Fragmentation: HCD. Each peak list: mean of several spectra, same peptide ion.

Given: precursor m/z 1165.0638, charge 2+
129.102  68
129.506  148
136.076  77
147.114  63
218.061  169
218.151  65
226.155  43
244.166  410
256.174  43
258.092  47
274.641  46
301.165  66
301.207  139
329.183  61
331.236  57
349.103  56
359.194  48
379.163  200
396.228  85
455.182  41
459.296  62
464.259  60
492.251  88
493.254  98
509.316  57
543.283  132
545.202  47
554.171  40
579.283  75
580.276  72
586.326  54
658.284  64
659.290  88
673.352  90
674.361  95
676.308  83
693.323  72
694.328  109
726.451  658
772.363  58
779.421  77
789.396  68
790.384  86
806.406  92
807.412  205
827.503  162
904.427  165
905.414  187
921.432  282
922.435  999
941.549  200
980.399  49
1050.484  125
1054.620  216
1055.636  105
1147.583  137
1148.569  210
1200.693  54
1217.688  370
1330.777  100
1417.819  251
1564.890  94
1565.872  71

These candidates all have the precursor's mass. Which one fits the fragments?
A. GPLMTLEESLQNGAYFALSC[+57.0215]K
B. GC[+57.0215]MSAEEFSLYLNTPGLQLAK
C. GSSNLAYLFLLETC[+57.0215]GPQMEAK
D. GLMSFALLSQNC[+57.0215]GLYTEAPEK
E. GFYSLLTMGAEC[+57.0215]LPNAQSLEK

The answer is B, GC[+57.0215]MSAEEFSLYLNTPGLQLAK.

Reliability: very strong, 99%
Assigned peaks: 129.102 -> y1-H2O, 136.076 -> imm Y, 147.114 -> y1, 218.061 -> b2, 218.151 -> y2, 329.183 -> internal LNT, 331.236 -> y3, 349.103 -> b3, 396.228 -> internal PGLQ, 459.296 -> y4, 492.251 -> internal YLNT, 509.316 -> internal PGLQL, 726.451 -> y7, 827.503 -> y8, 941.549 -> y9, 1054.620 -> y10, 1055.636 -> y10 isotope, 1217.688 -> y11, 1330.777 -> y12, 1417.819 -> y13, 1564.890 -> y14, 1565.872 -> y14 isotope